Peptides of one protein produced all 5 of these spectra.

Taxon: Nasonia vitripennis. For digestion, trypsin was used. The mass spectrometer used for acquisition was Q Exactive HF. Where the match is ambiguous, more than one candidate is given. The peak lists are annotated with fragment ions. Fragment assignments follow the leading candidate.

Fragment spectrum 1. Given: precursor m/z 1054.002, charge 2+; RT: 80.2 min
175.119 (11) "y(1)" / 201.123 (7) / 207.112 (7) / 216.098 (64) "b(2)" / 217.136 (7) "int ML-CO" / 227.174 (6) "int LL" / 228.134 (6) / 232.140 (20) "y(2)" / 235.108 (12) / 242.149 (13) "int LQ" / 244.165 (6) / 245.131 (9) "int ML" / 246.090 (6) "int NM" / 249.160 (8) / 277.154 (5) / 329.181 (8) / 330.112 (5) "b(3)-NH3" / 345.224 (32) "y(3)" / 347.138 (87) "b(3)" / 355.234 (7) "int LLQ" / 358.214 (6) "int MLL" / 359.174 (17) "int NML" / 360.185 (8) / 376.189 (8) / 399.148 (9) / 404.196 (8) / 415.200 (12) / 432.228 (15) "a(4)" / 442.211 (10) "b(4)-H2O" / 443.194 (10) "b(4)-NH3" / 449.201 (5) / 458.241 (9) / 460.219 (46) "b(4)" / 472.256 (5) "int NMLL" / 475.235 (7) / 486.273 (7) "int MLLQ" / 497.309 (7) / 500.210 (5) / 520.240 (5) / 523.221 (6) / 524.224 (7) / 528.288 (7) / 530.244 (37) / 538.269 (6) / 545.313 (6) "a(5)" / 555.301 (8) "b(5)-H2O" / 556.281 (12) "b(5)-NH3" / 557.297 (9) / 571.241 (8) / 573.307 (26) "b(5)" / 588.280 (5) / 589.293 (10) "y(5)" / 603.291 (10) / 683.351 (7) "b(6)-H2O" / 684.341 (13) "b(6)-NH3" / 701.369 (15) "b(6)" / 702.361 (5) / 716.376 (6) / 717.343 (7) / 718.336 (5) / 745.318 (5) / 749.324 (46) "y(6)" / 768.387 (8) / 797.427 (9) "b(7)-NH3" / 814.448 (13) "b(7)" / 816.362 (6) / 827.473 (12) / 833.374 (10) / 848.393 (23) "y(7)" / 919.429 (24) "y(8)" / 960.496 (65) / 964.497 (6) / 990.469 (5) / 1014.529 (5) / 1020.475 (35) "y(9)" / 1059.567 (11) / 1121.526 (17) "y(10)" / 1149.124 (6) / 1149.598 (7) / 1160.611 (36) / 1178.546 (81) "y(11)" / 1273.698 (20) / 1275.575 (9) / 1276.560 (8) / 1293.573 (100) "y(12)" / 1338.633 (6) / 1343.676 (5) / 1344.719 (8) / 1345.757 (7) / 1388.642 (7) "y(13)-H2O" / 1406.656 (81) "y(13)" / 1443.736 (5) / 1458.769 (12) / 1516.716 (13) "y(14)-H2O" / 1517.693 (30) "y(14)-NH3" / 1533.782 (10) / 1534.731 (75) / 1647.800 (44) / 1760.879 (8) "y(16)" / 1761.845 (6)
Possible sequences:
1. TNMLLQLDGTTAVC[+57.0215]EDIGR	good, 90%

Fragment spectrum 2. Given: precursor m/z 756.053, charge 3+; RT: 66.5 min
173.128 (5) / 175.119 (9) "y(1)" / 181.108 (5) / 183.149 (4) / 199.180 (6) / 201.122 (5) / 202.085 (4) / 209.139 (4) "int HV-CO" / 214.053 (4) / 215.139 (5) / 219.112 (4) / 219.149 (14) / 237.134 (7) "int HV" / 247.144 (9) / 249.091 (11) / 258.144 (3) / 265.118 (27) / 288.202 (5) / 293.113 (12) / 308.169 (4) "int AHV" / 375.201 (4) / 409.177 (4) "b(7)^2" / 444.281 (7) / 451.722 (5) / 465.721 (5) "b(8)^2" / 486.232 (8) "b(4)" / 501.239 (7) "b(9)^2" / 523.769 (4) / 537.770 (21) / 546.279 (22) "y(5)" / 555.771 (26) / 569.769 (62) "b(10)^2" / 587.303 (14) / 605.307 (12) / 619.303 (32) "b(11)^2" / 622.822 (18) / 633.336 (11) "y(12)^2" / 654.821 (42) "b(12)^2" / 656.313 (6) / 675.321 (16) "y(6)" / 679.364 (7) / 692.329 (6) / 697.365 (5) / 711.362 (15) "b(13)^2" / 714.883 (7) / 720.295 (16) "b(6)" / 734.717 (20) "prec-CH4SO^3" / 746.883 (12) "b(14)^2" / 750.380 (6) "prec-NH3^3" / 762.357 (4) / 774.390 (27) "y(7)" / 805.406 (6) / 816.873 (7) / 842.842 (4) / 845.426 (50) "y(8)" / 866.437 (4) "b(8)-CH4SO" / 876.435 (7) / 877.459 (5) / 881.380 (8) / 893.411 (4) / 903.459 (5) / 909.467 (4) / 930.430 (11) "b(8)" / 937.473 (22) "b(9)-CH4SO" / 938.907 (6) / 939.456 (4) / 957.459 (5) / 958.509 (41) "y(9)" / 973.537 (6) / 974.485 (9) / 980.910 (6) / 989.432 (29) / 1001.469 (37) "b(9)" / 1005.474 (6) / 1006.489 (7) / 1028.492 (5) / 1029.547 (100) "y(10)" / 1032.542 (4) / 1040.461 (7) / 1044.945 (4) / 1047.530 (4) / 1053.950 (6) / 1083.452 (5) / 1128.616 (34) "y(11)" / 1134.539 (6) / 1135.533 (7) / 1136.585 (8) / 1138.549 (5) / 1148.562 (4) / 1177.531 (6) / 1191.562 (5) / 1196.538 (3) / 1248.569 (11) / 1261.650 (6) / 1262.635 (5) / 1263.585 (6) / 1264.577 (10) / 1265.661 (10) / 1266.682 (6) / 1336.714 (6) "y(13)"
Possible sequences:
1. VRDDSM[+15.9949]PLAHVAIAVEGAGWR	firm, 99%

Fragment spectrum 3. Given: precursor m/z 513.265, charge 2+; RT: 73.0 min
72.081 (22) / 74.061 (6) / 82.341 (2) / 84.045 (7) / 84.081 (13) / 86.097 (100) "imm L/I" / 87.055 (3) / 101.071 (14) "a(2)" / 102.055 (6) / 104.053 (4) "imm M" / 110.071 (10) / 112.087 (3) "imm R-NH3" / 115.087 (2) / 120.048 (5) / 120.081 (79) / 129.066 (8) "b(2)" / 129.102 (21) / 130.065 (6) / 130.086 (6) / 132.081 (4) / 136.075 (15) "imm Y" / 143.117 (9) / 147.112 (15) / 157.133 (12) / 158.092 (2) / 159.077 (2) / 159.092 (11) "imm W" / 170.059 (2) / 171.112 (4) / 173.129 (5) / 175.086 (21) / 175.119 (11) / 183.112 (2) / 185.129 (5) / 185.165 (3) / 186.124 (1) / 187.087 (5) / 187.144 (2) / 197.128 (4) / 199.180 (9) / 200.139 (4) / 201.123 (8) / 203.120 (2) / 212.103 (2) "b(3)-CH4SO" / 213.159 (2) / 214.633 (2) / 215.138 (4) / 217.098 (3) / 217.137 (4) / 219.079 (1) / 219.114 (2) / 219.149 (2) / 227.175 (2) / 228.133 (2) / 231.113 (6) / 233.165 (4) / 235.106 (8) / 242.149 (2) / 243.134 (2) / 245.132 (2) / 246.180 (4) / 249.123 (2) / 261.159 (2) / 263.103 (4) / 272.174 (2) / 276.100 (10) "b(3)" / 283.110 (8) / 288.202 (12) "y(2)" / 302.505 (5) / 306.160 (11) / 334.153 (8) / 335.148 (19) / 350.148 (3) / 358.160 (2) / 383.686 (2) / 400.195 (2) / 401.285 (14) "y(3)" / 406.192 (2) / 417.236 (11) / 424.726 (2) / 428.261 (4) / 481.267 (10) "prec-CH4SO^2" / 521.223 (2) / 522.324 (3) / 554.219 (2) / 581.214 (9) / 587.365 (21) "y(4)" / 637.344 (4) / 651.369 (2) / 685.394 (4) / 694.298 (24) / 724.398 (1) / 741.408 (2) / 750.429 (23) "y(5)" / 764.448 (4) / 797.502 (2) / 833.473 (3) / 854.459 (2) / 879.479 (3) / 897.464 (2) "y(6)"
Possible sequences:
1. GAM[+15.9949]YWLRL	firm, 99%
Further peaks fit a co-eluting peptide: FDIEYIVK [z=2] - 147.112 y(1) | 246.180 y(2) | 263.103 b(2) | 522.324 y(4) | 651.369 y(5) | 764.448 y(6) | 879.479 y(7)

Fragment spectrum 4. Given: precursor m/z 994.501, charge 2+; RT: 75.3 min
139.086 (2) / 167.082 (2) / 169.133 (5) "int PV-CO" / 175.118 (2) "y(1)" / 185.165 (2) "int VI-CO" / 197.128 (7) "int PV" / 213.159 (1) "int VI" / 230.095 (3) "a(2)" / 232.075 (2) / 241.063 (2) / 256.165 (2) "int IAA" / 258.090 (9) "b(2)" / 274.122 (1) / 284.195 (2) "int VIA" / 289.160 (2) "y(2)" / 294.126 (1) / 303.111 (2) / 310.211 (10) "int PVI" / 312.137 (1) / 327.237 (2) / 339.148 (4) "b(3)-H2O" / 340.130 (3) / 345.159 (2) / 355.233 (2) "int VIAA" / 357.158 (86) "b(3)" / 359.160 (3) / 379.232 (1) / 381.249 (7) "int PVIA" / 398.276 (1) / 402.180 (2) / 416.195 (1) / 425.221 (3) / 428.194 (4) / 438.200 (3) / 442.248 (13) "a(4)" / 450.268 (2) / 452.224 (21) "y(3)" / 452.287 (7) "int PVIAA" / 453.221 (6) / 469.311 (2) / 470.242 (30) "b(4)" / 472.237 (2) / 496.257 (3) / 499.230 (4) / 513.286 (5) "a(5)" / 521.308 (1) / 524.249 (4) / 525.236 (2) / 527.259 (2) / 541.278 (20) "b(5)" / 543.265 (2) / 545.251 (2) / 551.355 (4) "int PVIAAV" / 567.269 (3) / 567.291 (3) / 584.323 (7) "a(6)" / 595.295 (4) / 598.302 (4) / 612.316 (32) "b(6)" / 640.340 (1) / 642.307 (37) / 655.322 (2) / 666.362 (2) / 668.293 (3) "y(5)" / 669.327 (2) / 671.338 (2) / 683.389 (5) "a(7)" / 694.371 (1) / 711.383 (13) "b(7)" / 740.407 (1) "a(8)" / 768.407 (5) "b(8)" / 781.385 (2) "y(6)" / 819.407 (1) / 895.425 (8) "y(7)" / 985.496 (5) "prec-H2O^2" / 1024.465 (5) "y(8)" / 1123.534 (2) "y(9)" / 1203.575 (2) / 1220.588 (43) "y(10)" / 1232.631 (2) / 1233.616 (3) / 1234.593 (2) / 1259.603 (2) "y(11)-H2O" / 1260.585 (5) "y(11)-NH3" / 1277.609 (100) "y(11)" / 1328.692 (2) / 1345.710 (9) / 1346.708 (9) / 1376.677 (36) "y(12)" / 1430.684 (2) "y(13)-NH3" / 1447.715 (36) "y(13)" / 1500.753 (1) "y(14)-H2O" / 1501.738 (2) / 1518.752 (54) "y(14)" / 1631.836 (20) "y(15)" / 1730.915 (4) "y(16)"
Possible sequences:
1. C[+57.0215]PVIAAVGPVENLTDYNR	firm, 99%
Further peaks fit a co-eluting peptide: KGETNAAFSINVIPPNESV [z=2] - 545.251 y(5) | 642.307 y(6) | 1232.631 b(12) | 1345.710 b(13)

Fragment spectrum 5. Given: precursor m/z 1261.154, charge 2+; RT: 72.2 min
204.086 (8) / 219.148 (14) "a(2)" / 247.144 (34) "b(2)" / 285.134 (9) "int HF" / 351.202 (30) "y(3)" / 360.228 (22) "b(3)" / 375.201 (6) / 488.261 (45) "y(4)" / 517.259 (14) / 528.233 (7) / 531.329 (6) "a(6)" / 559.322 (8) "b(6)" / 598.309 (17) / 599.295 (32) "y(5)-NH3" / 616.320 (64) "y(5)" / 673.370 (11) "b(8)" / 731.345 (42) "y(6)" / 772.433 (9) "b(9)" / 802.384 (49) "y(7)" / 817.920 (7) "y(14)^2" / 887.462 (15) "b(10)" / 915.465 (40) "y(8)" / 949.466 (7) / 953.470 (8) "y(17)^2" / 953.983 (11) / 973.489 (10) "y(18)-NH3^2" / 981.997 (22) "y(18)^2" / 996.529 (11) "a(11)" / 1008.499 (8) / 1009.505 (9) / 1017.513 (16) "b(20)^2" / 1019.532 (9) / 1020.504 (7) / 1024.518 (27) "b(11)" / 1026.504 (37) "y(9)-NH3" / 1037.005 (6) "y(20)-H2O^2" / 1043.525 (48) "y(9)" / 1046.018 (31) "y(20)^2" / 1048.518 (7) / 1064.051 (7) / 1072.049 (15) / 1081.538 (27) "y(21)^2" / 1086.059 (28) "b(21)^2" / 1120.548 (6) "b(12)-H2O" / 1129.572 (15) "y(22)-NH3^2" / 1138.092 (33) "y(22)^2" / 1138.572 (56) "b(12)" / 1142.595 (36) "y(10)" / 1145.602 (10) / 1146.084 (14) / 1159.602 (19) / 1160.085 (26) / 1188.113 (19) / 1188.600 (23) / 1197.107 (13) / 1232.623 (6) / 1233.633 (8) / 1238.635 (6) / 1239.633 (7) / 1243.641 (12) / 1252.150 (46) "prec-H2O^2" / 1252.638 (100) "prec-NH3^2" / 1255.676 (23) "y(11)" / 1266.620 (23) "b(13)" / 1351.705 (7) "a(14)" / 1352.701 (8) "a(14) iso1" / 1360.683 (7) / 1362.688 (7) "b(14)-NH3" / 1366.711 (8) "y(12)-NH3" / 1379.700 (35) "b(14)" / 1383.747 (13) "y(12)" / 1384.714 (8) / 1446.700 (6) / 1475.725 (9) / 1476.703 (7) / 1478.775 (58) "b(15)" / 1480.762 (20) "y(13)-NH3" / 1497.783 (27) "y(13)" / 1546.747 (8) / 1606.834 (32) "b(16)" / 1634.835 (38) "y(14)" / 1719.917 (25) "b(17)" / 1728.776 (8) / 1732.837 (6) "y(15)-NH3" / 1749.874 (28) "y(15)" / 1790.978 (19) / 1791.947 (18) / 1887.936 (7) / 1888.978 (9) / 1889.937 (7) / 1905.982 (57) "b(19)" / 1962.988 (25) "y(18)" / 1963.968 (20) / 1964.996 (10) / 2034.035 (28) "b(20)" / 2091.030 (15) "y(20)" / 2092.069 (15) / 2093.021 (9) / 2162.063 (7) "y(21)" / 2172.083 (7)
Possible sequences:
1. FVLAGAGGVDHNQLVQLADQHFGK	firm, 99%

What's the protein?
Mitochondrial-processing peptidase subunit beta (100115333, A0A7M6UG10).

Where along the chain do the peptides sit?
FVLAGAGGVDHNQLVQLADQHFGK (226-249), VRDDSMPLAHVAIAVEGAGWR (274-294), TNMLLQLDGTTAVCEDIGR (394-412), CPVIAAVGPVENLTDYNR (450-467), GAMYWLRL (470-477).

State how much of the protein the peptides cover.
90 of the 477 residues, or 19%.